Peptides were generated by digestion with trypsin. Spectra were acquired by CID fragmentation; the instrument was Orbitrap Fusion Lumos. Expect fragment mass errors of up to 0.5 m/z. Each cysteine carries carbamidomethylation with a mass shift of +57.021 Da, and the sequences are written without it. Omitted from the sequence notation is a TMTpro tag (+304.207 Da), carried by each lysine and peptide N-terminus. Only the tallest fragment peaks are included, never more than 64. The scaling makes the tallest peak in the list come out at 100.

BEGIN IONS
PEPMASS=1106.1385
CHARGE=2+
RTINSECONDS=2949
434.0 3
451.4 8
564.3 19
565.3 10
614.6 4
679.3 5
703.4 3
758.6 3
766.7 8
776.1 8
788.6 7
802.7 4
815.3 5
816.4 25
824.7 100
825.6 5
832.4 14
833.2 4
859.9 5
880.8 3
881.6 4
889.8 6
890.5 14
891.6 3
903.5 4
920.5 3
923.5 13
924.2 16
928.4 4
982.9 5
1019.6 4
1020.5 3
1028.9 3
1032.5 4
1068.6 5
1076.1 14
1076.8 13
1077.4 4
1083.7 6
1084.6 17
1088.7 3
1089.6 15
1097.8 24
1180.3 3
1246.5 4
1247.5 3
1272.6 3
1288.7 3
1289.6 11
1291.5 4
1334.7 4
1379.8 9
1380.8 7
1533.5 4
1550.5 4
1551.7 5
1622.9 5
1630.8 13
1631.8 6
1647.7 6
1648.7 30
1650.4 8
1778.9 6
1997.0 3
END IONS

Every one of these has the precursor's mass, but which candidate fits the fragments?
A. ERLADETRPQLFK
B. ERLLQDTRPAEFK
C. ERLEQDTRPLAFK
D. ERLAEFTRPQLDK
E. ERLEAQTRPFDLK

Candidate E, ERLEAQTRPFDLK. Series b and y, matched ions: 5 for A, 6 for B, 7 for C, 8 for D and 16 for E.

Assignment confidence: 0.99
Fragment annotation:
- y1, 451.4
- y2, 564.3
- y3, 679.3
- b3, 703.4
- b4-NH3, 815.3
- b11 2+, 824.7
- b4, 832.4
- b5, 903.5
- y5, 923.5
- b8, 1288.7
- y9, 1379.8
- y9 iso1, 1380.8
- b11-NH3, 1630.8
- b11-NH3 iso1, 1631.8
- b11, 1647.7